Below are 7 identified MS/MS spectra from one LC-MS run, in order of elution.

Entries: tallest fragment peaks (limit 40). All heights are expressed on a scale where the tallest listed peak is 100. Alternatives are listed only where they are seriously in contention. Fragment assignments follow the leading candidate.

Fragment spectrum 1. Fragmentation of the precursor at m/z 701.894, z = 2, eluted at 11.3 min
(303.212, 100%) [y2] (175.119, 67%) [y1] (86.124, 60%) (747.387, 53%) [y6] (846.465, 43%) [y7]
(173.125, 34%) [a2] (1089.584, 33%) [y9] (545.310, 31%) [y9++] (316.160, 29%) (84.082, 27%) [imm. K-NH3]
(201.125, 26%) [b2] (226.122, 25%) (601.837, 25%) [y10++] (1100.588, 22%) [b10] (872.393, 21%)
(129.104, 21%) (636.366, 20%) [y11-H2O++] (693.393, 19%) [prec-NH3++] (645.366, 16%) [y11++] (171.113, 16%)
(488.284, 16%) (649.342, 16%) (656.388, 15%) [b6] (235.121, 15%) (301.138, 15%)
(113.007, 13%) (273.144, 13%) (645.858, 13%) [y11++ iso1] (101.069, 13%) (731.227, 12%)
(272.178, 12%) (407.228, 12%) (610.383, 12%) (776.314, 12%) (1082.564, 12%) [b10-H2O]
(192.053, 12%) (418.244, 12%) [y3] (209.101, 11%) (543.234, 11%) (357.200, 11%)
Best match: LSIDKVDLTDKR - 0.99
Mods: none; Order not fixed by the main ion series: D4-K5, D7-T9

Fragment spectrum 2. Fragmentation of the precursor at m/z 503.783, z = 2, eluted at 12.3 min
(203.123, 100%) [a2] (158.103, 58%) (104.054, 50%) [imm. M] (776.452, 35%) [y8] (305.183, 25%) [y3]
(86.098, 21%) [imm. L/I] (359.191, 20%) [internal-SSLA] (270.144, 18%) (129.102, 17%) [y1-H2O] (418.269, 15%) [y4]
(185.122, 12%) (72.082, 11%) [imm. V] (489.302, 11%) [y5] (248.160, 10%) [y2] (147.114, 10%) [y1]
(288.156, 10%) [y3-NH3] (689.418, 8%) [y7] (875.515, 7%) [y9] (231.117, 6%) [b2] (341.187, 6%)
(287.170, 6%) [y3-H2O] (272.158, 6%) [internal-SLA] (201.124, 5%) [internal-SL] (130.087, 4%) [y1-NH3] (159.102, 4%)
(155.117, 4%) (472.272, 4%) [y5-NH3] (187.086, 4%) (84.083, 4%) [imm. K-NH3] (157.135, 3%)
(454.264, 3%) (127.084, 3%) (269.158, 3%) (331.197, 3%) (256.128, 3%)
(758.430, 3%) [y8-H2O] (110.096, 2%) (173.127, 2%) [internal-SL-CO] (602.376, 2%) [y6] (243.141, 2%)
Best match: MVSSLAIGTK - 0.99
Mods: none; Order not fixed by the main ion series: none

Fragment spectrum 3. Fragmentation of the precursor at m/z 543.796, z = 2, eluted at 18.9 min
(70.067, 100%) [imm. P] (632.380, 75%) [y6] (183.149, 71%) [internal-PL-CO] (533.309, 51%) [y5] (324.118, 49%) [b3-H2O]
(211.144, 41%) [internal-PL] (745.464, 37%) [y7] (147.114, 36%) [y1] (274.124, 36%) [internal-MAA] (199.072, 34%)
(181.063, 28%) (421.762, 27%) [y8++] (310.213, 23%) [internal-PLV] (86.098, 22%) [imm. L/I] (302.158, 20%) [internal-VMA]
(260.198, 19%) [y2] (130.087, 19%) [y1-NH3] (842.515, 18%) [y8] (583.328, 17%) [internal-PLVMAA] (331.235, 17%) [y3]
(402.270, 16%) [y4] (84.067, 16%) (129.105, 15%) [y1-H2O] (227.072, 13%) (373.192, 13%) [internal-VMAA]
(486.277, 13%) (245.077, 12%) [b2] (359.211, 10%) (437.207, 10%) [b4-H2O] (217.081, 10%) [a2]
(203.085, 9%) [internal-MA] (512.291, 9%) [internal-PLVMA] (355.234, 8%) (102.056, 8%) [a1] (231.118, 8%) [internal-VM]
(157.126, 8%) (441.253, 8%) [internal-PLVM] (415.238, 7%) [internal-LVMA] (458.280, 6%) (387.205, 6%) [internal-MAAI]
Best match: EDPLVMAAIK - 0.99
Mods: none; Order not fixed by the main ion series: E1-D2

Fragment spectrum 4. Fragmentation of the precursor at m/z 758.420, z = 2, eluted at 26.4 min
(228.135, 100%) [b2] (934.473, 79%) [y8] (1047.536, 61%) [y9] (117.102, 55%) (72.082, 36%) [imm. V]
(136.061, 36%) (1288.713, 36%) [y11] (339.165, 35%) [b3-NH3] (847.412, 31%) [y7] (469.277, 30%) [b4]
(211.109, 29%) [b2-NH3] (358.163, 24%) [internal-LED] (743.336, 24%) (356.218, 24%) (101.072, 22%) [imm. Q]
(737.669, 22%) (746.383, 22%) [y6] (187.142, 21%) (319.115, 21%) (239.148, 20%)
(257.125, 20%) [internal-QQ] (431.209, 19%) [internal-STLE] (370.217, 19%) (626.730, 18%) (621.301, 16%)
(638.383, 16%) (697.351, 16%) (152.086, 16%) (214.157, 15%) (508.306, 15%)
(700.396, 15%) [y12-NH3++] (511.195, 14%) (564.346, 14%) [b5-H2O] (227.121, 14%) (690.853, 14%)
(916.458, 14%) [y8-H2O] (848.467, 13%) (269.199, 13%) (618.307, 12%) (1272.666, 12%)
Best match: VQQILSTLEDELK - 0.90
Mods: none; Order not fixed by the main ion series: V1-Q2, Q3-I4, L8-K13

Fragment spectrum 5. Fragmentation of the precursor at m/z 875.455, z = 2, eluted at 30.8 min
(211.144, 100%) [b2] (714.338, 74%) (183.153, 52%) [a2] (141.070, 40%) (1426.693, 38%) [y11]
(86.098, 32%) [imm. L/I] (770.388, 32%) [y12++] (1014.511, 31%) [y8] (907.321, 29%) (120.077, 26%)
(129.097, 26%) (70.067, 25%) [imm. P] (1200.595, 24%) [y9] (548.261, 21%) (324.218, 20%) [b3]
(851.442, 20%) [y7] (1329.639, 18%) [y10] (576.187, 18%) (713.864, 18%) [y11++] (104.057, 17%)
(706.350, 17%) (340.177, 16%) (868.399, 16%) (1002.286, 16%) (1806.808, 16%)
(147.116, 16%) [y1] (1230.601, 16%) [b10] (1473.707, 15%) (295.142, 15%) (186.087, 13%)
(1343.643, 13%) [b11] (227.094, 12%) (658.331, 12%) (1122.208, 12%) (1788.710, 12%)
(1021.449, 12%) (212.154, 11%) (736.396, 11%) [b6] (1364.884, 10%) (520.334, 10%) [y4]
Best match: LPLPEWYSDEIFIK - 0.99
Mods: none; Order not fixed by the main ion series: L1-P2, S8-E10, F12-I13

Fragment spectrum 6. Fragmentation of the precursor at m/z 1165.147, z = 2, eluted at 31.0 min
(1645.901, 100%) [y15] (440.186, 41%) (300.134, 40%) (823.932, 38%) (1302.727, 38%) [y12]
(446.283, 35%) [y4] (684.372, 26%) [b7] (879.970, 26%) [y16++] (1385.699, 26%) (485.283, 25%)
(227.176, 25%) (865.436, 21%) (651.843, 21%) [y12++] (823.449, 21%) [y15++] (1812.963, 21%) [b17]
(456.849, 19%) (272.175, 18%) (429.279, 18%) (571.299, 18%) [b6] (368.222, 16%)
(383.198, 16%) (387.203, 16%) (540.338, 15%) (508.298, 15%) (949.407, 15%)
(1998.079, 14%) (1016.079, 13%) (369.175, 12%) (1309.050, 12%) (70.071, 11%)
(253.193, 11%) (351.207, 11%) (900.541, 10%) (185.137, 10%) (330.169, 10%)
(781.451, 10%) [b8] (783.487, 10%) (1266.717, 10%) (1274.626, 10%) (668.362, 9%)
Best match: IADITGLPFVPVANKFEALASR - 0.90
Mods: none; Order not fixed by the main ion series: I1-G6, F9-V10, P11-E17, L19-R22

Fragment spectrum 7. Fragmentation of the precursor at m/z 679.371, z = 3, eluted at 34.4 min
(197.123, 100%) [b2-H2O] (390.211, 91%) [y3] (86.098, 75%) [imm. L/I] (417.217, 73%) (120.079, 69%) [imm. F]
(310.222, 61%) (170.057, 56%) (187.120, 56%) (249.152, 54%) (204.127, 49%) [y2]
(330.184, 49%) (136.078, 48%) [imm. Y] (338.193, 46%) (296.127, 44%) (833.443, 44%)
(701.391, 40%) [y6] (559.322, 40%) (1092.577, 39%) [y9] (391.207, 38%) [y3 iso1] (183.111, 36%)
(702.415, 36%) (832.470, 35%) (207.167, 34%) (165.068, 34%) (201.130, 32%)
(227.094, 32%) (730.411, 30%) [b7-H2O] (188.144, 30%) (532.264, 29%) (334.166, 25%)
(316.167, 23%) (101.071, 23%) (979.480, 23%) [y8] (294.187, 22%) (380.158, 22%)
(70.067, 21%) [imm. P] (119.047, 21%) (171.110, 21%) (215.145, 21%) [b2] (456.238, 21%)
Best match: TLVSFVTPVLYDTPIWGK - 0.90
Mods: none; Order not fixed by the main ion series: T1-L2, V3-V9, Y11-D12, T13-I15, G17-K18

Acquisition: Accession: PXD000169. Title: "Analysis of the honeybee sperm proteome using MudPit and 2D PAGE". The sample comes from Apis mellifera. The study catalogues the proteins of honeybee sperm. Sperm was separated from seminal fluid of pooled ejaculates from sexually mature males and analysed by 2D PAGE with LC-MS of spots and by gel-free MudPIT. Experimental condition: material: sperm; time: adult male, 2-3 weeks after emergence; method: MudPIT, strong cation exchange then C18, Agilent QTOF. Digestion enzyme: trypsin.